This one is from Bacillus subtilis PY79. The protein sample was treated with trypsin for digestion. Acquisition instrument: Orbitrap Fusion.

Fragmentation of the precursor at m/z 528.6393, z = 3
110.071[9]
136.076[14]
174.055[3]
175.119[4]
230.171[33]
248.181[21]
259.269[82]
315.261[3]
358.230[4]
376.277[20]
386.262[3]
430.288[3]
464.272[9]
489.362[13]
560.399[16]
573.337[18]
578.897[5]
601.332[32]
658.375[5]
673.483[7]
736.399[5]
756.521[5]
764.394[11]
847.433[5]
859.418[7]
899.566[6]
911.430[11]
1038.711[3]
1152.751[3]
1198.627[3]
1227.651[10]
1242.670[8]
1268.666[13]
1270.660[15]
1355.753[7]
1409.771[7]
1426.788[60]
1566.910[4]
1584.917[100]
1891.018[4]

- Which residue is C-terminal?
  Lysine (K)

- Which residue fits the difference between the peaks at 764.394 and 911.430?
  Spacing 147.036 -> methionine (M) with oxidation, residue mass 147.035.

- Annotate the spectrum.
  376.28,y1+ +K(tmt)
489.36,y2+ +L
560.40,y3+ +A
673.48,y4+ +I
464.27,b2+ +(tmt)-FS
601.33,b3+ +H
764.39,b4+ +Y
911.43,b5+ +M(ox)
756.52,y5-CH4SO+
847.43,b5-CH4SO+
573.34,a3+
736.40,a4+
110.07,immonium H
136.08,immonium Y
230.17,intact tag

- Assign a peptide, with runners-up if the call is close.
  #1 (tmt)-FSHYM(ox)IALK(tmt) - confident, 99%

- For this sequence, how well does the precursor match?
  Using the theoretical m/z of 528.6388, one obtains an error of +0.9 ppm.

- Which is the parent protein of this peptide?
  Iron(3+)-hydroxamate import ATP-binding protein FhuC (fhuC, P49938), residues 206 to 214.